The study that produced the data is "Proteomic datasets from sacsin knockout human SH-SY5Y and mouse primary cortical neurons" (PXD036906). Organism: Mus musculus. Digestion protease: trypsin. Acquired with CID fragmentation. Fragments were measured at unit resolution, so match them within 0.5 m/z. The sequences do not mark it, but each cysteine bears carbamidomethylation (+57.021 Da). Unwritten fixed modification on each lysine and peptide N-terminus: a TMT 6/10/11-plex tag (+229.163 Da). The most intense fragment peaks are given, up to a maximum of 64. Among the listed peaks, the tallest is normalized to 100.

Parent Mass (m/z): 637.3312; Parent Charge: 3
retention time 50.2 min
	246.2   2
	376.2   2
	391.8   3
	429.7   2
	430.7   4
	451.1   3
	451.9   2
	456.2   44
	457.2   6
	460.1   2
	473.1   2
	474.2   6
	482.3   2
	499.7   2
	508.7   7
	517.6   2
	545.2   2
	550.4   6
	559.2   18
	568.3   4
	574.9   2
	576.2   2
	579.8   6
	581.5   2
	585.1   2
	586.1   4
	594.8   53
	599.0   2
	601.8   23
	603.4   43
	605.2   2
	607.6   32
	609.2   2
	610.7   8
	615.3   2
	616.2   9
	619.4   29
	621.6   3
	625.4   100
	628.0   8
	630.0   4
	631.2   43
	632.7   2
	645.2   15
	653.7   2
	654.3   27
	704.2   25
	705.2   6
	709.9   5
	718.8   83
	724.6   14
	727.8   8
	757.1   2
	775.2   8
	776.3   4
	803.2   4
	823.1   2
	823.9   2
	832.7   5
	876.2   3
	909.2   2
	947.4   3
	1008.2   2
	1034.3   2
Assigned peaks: b11-H2O^2 = 594.8; y4 = 456.2; prec-H2O^3 = 631.2; y5 or b11^2 = 603.4; b12^2 = 654.3; y6 = 704.2; b10-H2O^2 = 559.2; b12-H2O^2 = 645.2; b13^2 = 727.8; y7 = 775.2; y6 iso1 = 705.2; y4 iso1 = 457.2; b15^2 = 832.7; b6 = 803.2; b10^2 = 568.3; b8 = 947.4; y2 = 246.2; b3 = 473.1
Best match: GSVESNGSSTATFPLRA, very strong, 99%
Mods: only the fixed ones | Monoisotopic mass: 1908.9744 Da | Precursor error: -1.4 ppm | Cleavages seen: 8 of 16 | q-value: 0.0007 | Protein match: Neural cell adhesion molecule L1-like protein (Chl1, P70232) | Organism: Mus musculus